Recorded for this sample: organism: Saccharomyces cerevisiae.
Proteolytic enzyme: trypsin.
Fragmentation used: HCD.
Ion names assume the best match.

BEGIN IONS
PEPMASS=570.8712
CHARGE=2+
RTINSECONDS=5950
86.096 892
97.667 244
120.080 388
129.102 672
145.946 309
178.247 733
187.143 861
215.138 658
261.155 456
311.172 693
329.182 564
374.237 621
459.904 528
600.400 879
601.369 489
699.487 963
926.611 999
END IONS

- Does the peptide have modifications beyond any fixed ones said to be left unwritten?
  No, there is none to report.

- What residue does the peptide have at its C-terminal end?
  That is lysine (K).

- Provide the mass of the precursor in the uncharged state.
  With 1.00728 as the proton mass, (m/z − 1.00728) × 2 = 1139.728 Da.

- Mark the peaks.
  261.155 (y2 +NK); 374.237 (y3 +L); 600.400 (y5 +LL); 699.487 (y6 +V); 926.611 (y8 +NI); 215.138 (b2 +IT); 329.182 (b3 +N); 129.102 (y1-H2O); 311.172 (b3-H2O); 187.143 (a2); 86.096 (imm L/I)

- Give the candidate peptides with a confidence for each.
    ITNIVLLLNK - 99%

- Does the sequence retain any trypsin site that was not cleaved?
  No, none.